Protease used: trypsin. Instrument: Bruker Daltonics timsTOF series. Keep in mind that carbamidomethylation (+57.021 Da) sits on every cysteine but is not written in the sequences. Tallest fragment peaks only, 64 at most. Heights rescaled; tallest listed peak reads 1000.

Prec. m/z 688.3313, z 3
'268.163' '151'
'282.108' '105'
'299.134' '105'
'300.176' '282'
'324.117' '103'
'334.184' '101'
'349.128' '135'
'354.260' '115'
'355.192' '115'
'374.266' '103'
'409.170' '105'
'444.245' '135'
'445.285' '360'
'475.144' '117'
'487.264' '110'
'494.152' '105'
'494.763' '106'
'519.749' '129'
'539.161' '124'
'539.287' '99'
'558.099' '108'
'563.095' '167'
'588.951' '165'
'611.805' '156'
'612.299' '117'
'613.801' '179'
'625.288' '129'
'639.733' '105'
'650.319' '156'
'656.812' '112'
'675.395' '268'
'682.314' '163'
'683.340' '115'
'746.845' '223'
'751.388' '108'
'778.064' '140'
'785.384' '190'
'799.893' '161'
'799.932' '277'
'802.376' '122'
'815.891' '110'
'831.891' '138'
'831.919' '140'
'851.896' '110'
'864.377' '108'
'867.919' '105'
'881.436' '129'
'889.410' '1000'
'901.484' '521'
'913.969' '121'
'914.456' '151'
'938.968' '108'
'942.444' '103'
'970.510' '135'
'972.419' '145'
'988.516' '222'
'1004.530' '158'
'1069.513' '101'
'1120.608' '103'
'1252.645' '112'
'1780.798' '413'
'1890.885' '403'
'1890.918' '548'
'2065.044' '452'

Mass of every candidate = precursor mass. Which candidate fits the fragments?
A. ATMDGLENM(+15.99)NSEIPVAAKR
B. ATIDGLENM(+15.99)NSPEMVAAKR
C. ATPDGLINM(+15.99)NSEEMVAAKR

B: ATIDGLENM(+15.99)NSPEMVAAKR. b and y ions matched in the spectrum: 2 for A, 10 for B and 3 for C.

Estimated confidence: 99%
Peak assignments: 268.163 b3-H2O; 299.134 NSP internal; 445.285 y4; 494.763 y9²⁺; 650.319 y12-CH4SO²⁺; 675.395 y6; 682.314 y12²⁺; 746.845 y13²⁺; 799.893 y15-CH4SO²⁺; 831.891 y15²⁺; 889.410 y16²⁺; 901.484 y8; 970.510 y9-H2O; 988.516 y9; 1890.918 y17